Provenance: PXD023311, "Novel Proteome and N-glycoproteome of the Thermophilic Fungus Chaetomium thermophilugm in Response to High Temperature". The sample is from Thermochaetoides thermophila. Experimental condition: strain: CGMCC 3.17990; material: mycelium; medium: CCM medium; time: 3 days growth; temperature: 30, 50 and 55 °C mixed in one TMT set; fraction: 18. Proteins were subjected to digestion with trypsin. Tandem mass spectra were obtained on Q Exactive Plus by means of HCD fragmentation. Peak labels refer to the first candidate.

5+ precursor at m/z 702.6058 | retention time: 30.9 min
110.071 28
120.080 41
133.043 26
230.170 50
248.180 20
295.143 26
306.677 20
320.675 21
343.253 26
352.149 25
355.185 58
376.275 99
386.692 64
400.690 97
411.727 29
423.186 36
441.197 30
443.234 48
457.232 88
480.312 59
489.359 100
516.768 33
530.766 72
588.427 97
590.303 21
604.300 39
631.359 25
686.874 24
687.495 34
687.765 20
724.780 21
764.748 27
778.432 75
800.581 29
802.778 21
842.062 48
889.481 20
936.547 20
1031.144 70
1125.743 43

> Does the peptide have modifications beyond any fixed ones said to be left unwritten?
The answer is yes: a TMT 6/10/11-plex tag on the N-terminus, carbamidomethylation on C3, carbamidomethylation on C4, a TMT 6/10/11-plex tag on K16 and a TMT 6/10/11-plex tag on K24.

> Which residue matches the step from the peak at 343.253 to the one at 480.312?
They sit 137.059 apart, and that matches histidine (H) (residue mass 137.059).

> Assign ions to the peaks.
m/z 376.275: y1
m/z 489.359: y2
m/z 588.427: y3
m/z 687.495: y4
m/z 800.581: y5
m/z 1125.743: y8
m/z 842.062: y11^2
m/z 1031.144: y15^2
m/z 687.765: y15^3
m/z 343.253: b1
m/z 480.312: b2
m/z 320.675: b3^2
m/z 400.690: b4^2
m/z 457.232: b5^2
m/z 530.766: b6^2
m/z 604.300: b7^2
m/z 295.143: FF internal
m/z 110.071: imm. H
m/z 120.080: imm. F
m/z 133.043: imm. C(cam)
m/z 230.170: cleaved tag

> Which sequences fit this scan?
[TMT6plex]-IHC[Carbamidomethyl]C[Carbamidomethyl]LFFIQPSGHSLK[TMT6plex]PIDIVVLK[TMT6plex]
Confidence: 99%

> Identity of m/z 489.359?
The peak at m/z 489.359 is y2: the last 2 residues (LK), charge 1+.

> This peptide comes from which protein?
Putative GTP binding protein (CTHT_0001700, G0RZ49, Chaetomium thermophilum), residues 144 to 167.

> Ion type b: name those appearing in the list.
b1, b2, b3, b4, b5, b6 and b7.